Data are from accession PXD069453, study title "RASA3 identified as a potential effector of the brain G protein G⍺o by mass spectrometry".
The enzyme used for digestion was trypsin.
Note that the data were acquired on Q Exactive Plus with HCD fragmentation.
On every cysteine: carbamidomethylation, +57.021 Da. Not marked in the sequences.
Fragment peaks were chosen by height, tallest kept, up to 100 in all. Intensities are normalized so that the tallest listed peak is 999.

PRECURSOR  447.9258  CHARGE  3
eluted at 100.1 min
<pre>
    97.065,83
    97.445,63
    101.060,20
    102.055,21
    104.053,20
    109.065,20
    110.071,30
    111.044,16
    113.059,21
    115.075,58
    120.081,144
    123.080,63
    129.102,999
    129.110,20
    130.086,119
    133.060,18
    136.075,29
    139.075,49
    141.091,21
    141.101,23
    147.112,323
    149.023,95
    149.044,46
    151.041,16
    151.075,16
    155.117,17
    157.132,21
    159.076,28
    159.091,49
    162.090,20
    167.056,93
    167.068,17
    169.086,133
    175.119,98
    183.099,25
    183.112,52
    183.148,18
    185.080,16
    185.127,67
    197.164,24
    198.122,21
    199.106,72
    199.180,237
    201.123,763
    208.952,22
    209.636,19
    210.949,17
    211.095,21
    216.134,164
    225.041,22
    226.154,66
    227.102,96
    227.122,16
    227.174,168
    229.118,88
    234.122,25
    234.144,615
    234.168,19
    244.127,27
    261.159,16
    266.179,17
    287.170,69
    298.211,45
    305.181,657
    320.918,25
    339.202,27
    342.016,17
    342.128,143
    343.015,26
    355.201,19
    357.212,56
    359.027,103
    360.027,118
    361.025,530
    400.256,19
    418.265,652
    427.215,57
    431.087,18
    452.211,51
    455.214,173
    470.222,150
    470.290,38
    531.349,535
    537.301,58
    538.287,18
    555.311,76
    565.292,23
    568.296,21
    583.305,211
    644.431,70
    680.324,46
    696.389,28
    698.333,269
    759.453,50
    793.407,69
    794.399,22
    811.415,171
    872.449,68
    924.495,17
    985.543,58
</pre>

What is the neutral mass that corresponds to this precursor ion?
1340.756 Da. Working: subtract the proton mass 1.00728 from the m/z, then multiply by 3.

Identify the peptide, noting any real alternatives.
  DLKPEN[+0.9840]LLLASK, probability 0.99

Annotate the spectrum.
y1-18 = 129.102; a2 = 201.123; y3 = 305.181; y4 = 418.265; y2 = 234.144; y5 = 531.349; y1 = 147.112; b6 = 698.333; internal LL-28 = 199.180; b5 = 583.305; internal PEN[+0.9840]L = 455.214; b7 = 811.415; internal LL = 227.174; y2-18 = 216.134; internal KPEN[+0.9840] = 470.222; internal PEN[+0.9840] = 342.128; y1-17 = 130.086; internal PE = 227.102; b2 = 229.118; a5 = 555.311; internal PE-28 = 199.106; y6 = 644.431; y3-18 = 287.170; b7-18 = 793.407; internal LA = 185.127; internal KP = 226.154; y9 = 985.543; b3 = 357.212; y7 = 759.453; b6-18 = 680.324; internal LLA = 298.211; internal AS = 159.076; b3-18 = 339.202; b5-18 = 565.292; internal LA-28 = 157.132; immonium E = 102.055; internal PEN[+0.9840]LL = 568.296; y4-18 = 400.256; y4^2 = 209.636; b8 = 924.495; y5^2 = 266.179

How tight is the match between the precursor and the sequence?
The calculated m/z comes out at 447.9257, for an error of +0.3 ppm.